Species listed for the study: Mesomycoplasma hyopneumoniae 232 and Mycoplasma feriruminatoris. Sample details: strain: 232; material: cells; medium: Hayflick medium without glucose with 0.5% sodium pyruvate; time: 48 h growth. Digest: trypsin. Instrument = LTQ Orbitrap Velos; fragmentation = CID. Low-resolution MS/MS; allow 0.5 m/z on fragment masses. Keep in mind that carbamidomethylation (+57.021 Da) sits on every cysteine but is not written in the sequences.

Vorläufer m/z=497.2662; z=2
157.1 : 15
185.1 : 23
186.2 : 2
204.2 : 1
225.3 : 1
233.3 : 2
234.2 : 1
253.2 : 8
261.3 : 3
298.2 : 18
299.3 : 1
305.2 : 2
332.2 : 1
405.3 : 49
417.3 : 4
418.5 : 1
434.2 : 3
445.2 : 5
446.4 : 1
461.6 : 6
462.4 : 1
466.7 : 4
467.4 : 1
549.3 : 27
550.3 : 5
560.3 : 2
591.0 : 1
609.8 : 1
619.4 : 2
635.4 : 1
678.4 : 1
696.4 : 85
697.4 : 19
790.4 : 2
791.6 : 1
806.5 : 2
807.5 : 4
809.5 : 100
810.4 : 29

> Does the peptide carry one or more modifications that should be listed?
No modifications to list.

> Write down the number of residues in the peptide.
Peptide length = 9 residues.

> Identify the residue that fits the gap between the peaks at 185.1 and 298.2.
The gap comes to 113.1. The residue that fits is leucine or isoleucine (L/I), residue mass 113.1.

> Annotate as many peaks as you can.
- 204.2: y2 +GK
- 305.2: y3 +T
- 434.2: y4 +E
- 549.3: y5 +D
- 696.4: y6 +F
- 809.5: y7 +L
- 405.3: y7(2+)
- 461.6: y8(2+) +L
- 185.1: b2 +AL
- 298.2: b3 +L
- 445.2: b4 +F
- 560.3: b5 +D
- 790.4: b7 +ET
- 157.1: a2
- 446.4: b4 M+1
- 550.3: y5 M+1
- 697.4: y6 M+1
- 810.4: y7 M+1

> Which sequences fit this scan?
{"ALLFDETGK": "secure"}

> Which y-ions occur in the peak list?
y2, y3, y4, y5, y6, y7 and y8.

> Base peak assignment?
For m/z 809.5, the assignment is y7: the last 7 residues (LFDETGK), charge 1+.

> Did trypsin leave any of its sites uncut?
Missed sites: 0.